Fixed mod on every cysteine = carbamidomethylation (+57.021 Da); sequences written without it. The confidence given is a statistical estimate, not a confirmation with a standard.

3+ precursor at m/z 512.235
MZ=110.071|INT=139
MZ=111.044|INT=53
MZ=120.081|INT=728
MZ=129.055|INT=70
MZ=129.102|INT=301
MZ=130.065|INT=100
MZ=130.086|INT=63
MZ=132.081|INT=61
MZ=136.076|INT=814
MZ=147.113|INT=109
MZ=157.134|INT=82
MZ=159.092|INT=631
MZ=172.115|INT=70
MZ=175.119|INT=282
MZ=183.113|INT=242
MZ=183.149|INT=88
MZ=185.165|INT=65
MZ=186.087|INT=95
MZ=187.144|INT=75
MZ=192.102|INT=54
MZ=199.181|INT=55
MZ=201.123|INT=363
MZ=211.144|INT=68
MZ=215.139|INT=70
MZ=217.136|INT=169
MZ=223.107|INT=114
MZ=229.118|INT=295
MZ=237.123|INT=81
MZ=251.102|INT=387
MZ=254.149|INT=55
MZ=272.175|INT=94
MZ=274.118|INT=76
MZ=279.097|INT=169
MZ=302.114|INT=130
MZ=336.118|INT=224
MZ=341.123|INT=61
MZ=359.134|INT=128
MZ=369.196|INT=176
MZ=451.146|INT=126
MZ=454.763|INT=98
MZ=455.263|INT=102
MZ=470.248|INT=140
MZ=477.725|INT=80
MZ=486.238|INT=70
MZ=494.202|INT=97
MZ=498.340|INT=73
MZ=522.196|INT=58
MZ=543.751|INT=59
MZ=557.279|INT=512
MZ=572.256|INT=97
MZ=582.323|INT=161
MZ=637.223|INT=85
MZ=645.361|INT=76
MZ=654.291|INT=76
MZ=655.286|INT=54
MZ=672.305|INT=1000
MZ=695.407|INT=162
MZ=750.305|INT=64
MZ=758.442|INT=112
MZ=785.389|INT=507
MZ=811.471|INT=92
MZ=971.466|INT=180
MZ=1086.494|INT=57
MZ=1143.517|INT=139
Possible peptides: {"IDYGDWIDSTGHR": 0.99}
PTMs: none; Elemental formula: C67H95N19O23; Calculated mass: 1533.6848 Da; Intensity explained: 63%; Backbone bonds with an ion: 10 of 12; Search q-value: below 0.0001; Source protein: Uncharacterized protein (NEMVEDRAFT_v1g243799, A7S9P5); Protein positions: 122-134; Species: Nematostella vectensis; Measured neutral mass: 1533.683 Da; Order not shown by the fragments: I1-D2, G11-H12
Assigned peaks: 110.071 (imm H); 136.076 (imm Y); 159.092 (imm W); 175.119 (y1); 201.123 (a2); 229.118 (b2); 251.102 (int DY-28); 274.118 (int DW-28); 279.097 (int DY); 302.114 (int DW); 336.118 (int DYG); 359.134 (int GDW); 369.196 (y3); 451.146 (int DYGD); 470.248 (y4); 477.725 (y8-17^2); 486.238 (y8^2); 522.196 (int YGDW); 543.751 (y9^2); 557.279 (y5); 572.256 (y10^2); 654.291 (y6-18); 672.305 (y6); 750.305 (b6); 785.389 (y7); 971.466 (y8); 1086.494 (y9); 1143.517 (y10)

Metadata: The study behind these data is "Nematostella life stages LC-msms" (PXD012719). In terms of species, the sample is from Nematostella vectensis. Protease used: trypsin. Precursors were fragmented using HCD; instrument: Q Exactive.